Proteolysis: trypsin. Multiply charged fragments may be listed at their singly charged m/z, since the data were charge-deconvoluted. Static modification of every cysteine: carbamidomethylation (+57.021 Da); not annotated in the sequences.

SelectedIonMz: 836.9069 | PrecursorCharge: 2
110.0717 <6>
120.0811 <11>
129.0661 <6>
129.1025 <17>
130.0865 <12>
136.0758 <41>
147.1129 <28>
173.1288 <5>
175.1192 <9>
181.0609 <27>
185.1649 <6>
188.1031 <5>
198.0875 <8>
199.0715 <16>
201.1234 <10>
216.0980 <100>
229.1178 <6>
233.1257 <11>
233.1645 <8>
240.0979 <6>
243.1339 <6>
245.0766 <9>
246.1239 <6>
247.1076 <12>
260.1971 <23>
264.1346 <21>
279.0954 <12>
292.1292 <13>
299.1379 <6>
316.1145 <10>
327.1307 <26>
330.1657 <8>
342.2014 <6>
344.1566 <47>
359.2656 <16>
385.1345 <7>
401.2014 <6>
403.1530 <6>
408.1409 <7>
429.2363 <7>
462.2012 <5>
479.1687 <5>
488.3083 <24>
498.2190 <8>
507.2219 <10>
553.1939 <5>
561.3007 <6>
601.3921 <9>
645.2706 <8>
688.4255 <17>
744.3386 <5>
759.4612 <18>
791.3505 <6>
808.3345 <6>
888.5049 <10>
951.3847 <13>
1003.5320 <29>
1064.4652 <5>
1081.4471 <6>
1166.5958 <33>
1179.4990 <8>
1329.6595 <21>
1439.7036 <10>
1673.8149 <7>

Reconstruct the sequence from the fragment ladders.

The neutral mass is 1671.799 Da for the 2+ precursor at m/z 836.9069.

y ions read from the C-terminal end; the starting point is water plus a proton (19.018):
y1 147.1129: +128.0951 = K
y2 260.1971: +113.0842 = L/I
y3 359.2656: +99.0685 = V
y4 488.3083: +129.0427 = E
y5 601.3921: +113.0838 = L/I
y6 688.4255: +87.0334 = S
y7 759.4612: +71.0357 = A
y8 888.5049: +129.0437 = E
y9 1003.5320: +115.0271 = D
y10 1166.5958: +163.0638 = Y
y11 1329.6595: +163.0637 = Y
Between the last y ion and the whole peptide (MH+): 343.15 = an unassigned stretch

In the b series, reading runs from the N-terminus and begins at a proton (1.007):
b2 216.0980: +215.0907 = a gap consistent with N + T, or Q + S
b3 344.1566: +128.0586 = Q
b4 507.2219: +163.0653 = Y

These steps get as far as [215.0907 Da]QYYDEASLEVLK, leaving the gaps open. L = Leu or Ile.

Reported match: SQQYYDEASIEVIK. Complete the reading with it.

215.0907 Da is SQ, whose residues add up to 215.091.
Total: 1671.799 Da calculated, 1671.799 Da from the precursor.

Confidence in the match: firm
Interpreted peaks: 216.0980 (b2), 344.1566 (b3), 136.0758 (imm(Y)), 1166.5958 (y10), 1003.5320 (y9), 147.1129 (y1), 327.1307 (b3-NH3), 488.3083 (y4), 260.1971 (y2), 264.1346 (int QY-CO), 1329.6595 (y11), 759.4612 (y7), 129.1025 (y1-H2O), 688.4255 (y6), 199.0715 (b2-NH3), 359.2656 (y3), 292.1292 (int QY), 279.0954 (int YD), 130.0865 (y1-NH3), 507.2219 (b4), 316.1145 (int DEA), 888.5049 (y8), 1439.7036 (y12-H2O), 201.1234 (int SI), 245.0766 (int DE), 601.3921 (y5), 330.1657 (int SIE), 198.0875 (b2-H2O), 408.1409 (int YDE), 429.2363 (int SIEV), 401.2014 (int EASI), 342.2014 (int IEV), 229.1178 (int EV), 243.1339 (int IE), 173.1288 (int SI-CO), 188.1031 (a2)